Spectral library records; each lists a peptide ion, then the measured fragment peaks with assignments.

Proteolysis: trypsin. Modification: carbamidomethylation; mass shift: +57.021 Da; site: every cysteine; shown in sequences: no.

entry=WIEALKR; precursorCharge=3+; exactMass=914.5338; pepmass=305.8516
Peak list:
102.055,56 immonium E
107.049,17
110.071,48
117.057,16
120.081,123
129.102,166
130.065,61
130.086,41
132.081,311
136.076,47
141.102,17
142.065,32
143.597,18 y2-NH3²⁺
144.080,129
146.060,16
147.113,57
155.081,22
157.133,42 AL-CO internal
158.092,25 y1-NH3
159.091,357 immonium W
159.112,69
160.075,27
170.060,999
173.092,22 EA-CO internal
173.128,78
175.119,384 y1
185.128,14 AL internal
187.086,16
187.144,74
193.131,15
195.112,27
197.128,17
199.180,43
201.086,20 EA internal
208.652,73 y3²⁺
213.134,68
215.139,191 IE-CO internal
241.117,28
242.186,17 LK internal
243.134,110 IE internal
244.171,144 y4²⁺
251.102,38
254.149,28
255.149,52
260.082,25
266.161,16
269.676,18
272.175,36 a2
283.097,29
283.143,90
284.171,28
285.134,22
286.171,13
286.187,53 y2-NH3
286.507,14
288.202,46
294.144,20
299.686,284 y5-H2O²⁺
300.175,63
303.213,303 y2
308.692,52 y5²⁺
313.684,16
314.170,16 IEA internal
320.200,18
347.223,20
361.220,33
365.234,155 y6²⁺
370.226,51
378.223,29
385.255,94
399.271,20 y3-NH3
412.186,32
416.297,195 y3
425.260,103
470.308,20 y4-NH3
483.223,22
487.334,474 y4
498.339,50
530.308,27
538.347,23
598.365,51 y5-H2O
599.358,22
616.376,394 y5
638.398,33
Estimated confidence: very high

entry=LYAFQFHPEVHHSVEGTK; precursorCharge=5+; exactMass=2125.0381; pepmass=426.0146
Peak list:
101.071,40 immonium Q
102.055,39 immonium E
110.071,371 immonium H
119.049,47
120.081,501 immonium F
129.102,153 y1-H2O
130.086,116 y1-NH3
136.076,999 immonium Y
144.081,41
147.044,34
147.113,146 y1
165.102,57
166.061,36
173.128,56
175.119,58
185.164,23
191.118,207 AF-CO internal
199.180,44
201.123,28
207.113,185 YA-CO internal
212.118,20
219.113,53 AF internal
225.098,21 HS internal
227.102,45 PE internal
230.150,23 y2-H2O
235.107,63 YA internal
235.119,27 HP internal
248.139,23 FQ-CO internal
248.160,40 y2
249.159,275 a2
257.139,58 FH-CO internal
258.123,24
259.107,29
268.108,68
274.186,29
276.134,83 FQ internal
277.154,99 b2
285.134,145 FH internal
287.171,21 y3-H2O
305.181,120 y3
326.170,28 PEV internal
347.170,33 AFQ internal
348.190,33 b3
368.170,26
370.190,37 y7-H2O²⁺
379.195,101 y7²⁺
395.182,22
396.164,64
413.192,31 QFH internal
416.214,57 y4-H2O
434.224,73 y4
447.723,24 y8²⁺
463.229,44 HPEV internal
474.289,30
497.260,43 y9²⁺
532.923,30
533.291,33 y5
538.597,37
538.930,70
541.744,24
560.259,23 FQFH internal
572.294,24
574.354,32
582.277,53
593.626,40 y15³⁺
600.287,50 PEVHH internal
602.310,32 y6-H2O
603.304,27
610.305,282 y11²⁺
617.635,27
620.324,132 y6
625.311,41
631.298,24
633.297,21
649.381,34
652.353,24
659.310,22
659.813,28
669.829,30 y12-H2O²⁺
678.834,53 y12²⁺
687.318,25 PEVHHS internal
707.351,42
721.331,23
736.419,24
737.432,35
739.370,42 y7-H2O
746.396,32
752.870,24
757.382,93 y7
780.425,29
807.885,28 y14-NH3²⁺
857.398,26
858.391,25
885.419,21
894.445,41 y8
915.427,27
993.511,20 y9
1093.518,27
1201.591,20 y11-H2O
1219.600,59 y11
Estimated confidence: very high

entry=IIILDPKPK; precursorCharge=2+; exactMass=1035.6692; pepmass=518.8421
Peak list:
102.055,13
104.053,25
110.071,36
120.081,65
129.102,209 y1-H2O
130.068,11
130.086,46 y1-NH3
136.075,96
147.112,105 y1
149.044,26
157.133,12
159.076,29
167.055,37
169.133,151
173.128,34
175.090,49
175.119,75
183.149,27
185.164,10
187.071,24
187.144,11
197.128,72
199.180,912 a2
201.123,37 LD-CO internal
203.084,35
213.086,33 DP internal
215.138,25
226.154,524 y2-H2O
227.175,709 b2
229.118,26 LD internal
239.094,10
244.165,461 y2
260.196,26
281.050,22
295.237,14
299.061,187
326.170,26 LDP internal
340.258,98 b3
341.181,130 DPK internal
342.202,74 ILD internal
344.976,39
359.027,32
372.260,33 y3
402.234,30
405.757,11 y7²⁺
415.036,42
417.228,84
437.249,10
451.301,27 y4-H2O
455.286,22 IILD internal
462.299,11 y8²⁺
469.312,999 y4
508.287,79
567.349,12
584.338,152 y5
619.318,10
637.328,199
647.354,14
648.364,23
649.373,30
697.422,302 y6
736.395,83
752.363,13
810.506,532 y7
833.447,87
904.487,25
923.591,155 y8
Estimated confidence: very high

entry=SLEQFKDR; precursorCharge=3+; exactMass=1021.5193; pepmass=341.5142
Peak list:
102.055,154 immonium E
110.072,298
120.081,503 immonium F
126.091,27
128.107,74
129.066,164
129.103,577
129.108,18
130.087,137
136.076,136
147.076,33
147.113,160
155.082,176
155.118,41
157.134,53
166.061,19
173.092,216
173.129,999 a2
175.119,429 y1
183.076,37
183.113,42 b2-H2O
185.128,28
195.077,51
195.088,71
201.087,119
201.124,97 b2
207.113,99
212.103,58
213.087,48
214.867,25
214.880,89
215.140,102 LE-CO internal
223.071,39
227.643,32
230.150,45
231.098,50
231.113,137
233.165,50
237.134,38
240.098,168 EQ-H2O internal
241.083,64
243.134,43 LE internal
244.166,54
249.124,118
251.150,32
258.109,60 EQ internal
259.093,33
269.161,69
273.119,32 y2-NH3
273.684,35
275.208,75
276.171,45 FK internal
277.118,29
283.158,87 y4²⁺
284.140,18
288.203,32
290.146,280 y2
293.149,73
293.652,146
317.218,38
330.129,42
332.693,70
338.182,227 y5-H2O²⁺
338.674,190 y5-NH3²⁺
347.188,46 y5²⁺
348.167,18
350.219,34
359.029,219
367.186,42
376.256,38
385.185,32
388.150,32
391.234,50
394.191,147
401.216,32 y3-NH3
402.704,612 y6-H2O²⁺
402.734,53
405.188,51
410.702,35
411.709,141 y6²⁺
415.266,102
418.241,261 y3
433.277,316
448.234,83
450.234,33
454.277,34
467.256,34
468.251,48 y7²⁺
497.327,19
519.328,31
546.362,167
548.283,37 y4-NH3
565.310,555 y4
585.293,66
586.296,73
676.345,53 y5-NH3
693.366,128 y5
693.430,82
704.335,32
822.406,54 y6
Estimated confidence: very high

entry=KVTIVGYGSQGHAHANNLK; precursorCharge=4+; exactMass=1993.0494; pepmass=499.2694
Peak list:
101.071,52 immonium Q
110.071,110 immonium H
119.049,26
129.102,307 y1-H2O
130.086,87 y1-NH3
136.076,999 immonium Y
139.166,15
141.102,25
145.061,18 GS internal
147.113,154 y1
159.076,74
159.092,16
170.060,15
175.119,27
183.149,56
185.128,17
185.165,26
187.071,23
187.144,86 TI-CO internal
193.097,186 GY-CO internal
195.088,81 GH internal
197.128,19 TI-H2O internal
197.165,16
200.176,27 a2
201.123,26 VT internal
209.102,15 HA internal
210.160,21 b2-H2O
214.588,17
214.605,162
214.617,72
214.626,41
215.139,47 TI internal
221.092,90 GY internal
240.135,15
251.150,18
257.196,18
260.196,58 y2
266.125,90 GHA internal
296.195,25 VTI-H2O internal
305.182,18
312.191,16 b3-NH3
314.207,21 VTI internal
329.218,25 b3
353.158,18
353.255,19
371.227,28 TIVG internal
392.864,18 y11³⁺
393.173,16
406.203,23
414.306,82 a4
424.291,23 b4-H2O
442.302,319 b4
452.739,52 y8²⁺
463.733,20
464.226,52
467.200,17
481.216,15
481.251,114 y9²⁺
487.712,74
488.281,21 y4
513.374,21 a5
530.256,20
535.250,19
536.274,56
536.767,95 y10-NH3²⁺
538.236,17
541.370,49 b5
545.274,15 y10²⁺
545.781,15 y10²⁺+i
559.318,79 y5
569.242,15
570.395,63 a6
580.284,21 y11-NH3²⁺
580.382,63 b6-H2O
588.797,90 y11²⁺
597.751,24
598.392,184 b6
599.790,15
608.302,77 y12-H2O²⁺
608.798,88 y12-NH3²⁺
612.297,56
617.307,387 y12²⁺
654.816,20
675.297,15
696.380,120 y6
698.835,54 y13²⁺
699.331,160
702.307,15
718.342,28 y14-H2O²⁺
719.336,47
727.348,174 y14²⁺
767.415,137 y7
785.351,17
812.413,48
860.372,16
896.381,15
904.469,16 y8
905.473,17 y8+i
961.490,48 y9
974.413,28
Estimated confidence: very high

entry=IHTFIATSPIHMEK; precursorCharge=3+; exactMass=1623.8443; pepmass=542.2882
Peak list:
101.071,60
102.055,79 immonium E
104.053,67 immonium M
110.071,729 immonium H
120.081,999 immonium F
127.086,77
129.102,649 y1-H2O
130.086,262 y1-NH3
136.076,755
143.118,304
145.097,70
147.112,538 y1
155.081,65
155.118,68
157.097,53
157.133,125
159.092,61
166.061,178
169.133,78
171.076,123
171.113,168
173.092,52
173.128,123
175.119,389
178.133,53
183.076,54
183.112,126
183.149,367
185.092,55
185.165,136
187.144,79
197.128,152
199.180,74
200.139,150
201.123,78
204.134,106
207.113,54
209.128,67
211.144,141
212.103,122
213.087,58
213.159,70
215.139,335
221.128,189
223.155,140 a2
225.123,65
226.155,57
228.134,61
229.154,305
230.077,59
233.164,54
234.123,122
235.107,55
239.113,116
240.134,58
243.133,56
244.165,56
249.123,124
251.150,396 b2
258.144,63 y2-H2O
260.197,68
265.118,176
269.107,72
303.351,98
310.085,256
312.191,723
316.095,165
328.095,569
348.202,72 PIH internal
352.199,75 b3
377.698,118 y6²⁺
391.199,59
401.189,55
401.216,343
407.196,76 y3
413.185,221
441.179,73
469.209,149
478.232,60
481.256,157 b4-H2O
484.731,56
499.265,167 b4
514.229,216
524.215,53
533.781,64
544.252,288 y4
608.285,61 PIHME internal
612.347,78 b5
624.305,61
657.339,76 y5
754.391,405 y6
766.414,70 b7-H2O
790.346,210
803.406,72
841.417,125 y7
900.423,57
913.478,71
927.463,122
942.462,73 y8
1014.510,61
Estimated confidence: very high